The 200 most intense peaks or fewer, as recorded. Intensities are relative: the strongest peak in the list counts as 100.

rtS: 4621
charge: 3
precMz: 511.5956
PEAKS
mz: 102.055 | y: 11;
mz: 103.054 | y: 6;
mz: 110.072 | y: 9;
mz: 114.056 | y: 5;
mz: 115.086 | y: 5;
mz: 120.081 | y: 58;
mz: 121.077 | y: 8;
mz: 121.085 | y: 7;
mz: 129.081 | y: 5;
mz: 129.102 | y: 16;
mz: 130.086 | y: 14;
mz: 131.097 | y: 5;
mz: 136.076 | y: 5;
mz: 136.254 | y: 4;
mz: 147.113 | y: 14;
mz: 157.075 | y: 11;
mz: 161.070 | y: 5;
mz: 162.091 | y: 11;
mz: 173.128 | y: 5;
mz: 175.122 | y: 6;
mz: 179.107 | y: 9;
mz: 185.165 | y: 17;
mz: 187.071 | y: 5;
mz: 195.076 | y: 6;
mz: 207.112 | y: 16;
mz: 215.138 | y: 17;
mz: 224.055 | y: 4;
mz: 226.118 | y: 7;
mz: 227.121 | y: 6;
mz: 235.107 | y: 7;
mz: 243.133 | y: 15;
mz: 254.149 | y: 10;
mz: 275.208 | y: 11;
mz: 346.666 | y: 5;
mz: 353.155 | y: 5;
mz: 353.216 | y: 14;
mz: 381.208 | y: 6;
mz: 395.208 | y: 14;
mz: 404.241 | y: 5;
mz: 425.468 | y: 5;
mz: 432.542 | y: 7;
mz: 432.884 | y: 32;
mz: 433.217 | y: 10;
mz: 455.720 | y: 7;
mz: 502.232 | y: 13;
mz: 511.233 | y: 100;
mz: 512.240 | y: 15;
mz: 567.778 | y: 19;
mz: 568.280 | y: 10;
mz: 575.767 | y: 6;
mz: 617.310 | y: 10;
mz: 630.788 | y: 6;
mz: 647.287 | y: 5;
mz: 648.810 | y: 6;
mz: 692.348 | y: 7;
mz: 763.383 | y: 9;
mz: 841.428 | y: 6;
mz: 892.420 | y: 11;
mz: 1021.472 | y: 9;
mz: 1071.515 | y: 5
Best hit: EGLVLEETEEEKK - almost certain
Modifications: none | Elemental formula: C65H109N15O27 | Calculated mass: 1531.7617 Da | Error: +2.1 ppm | Bonds covered: 8 of 12 | Measured neutral mass: 1531.765 Da | Residues whose order the peaks leave open: E1-G2, T8-E11
Peak labels: 102.055 is a1 | 129.102 is y1-H2O | 130.086 is y1-NH3 | 147.113 is y1 | 187.071 is b2 | 275.208 is y2 | 381.208 is b4-H2O | 502.232 is y8-H2O^2 | 567.778 is y9^2 | 568.280 is y9^2 isotope | 617.310 is y10^2 | 763.383 is y6 | 892.420 is y7 | 1021.472 is y8

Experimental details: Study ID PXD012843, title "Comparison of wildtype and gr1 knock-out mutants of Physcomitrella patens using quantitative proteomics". The biological material was derived from Physcomitrium patens. The sample: material: protonema; treatment: high light; time: 1 h; mixed genotypes: wild type background (plastid roGFP2 sensor line) and gr1 knockout. Digestion: trypsin. These are HCD spectra acquired on Q Exactive.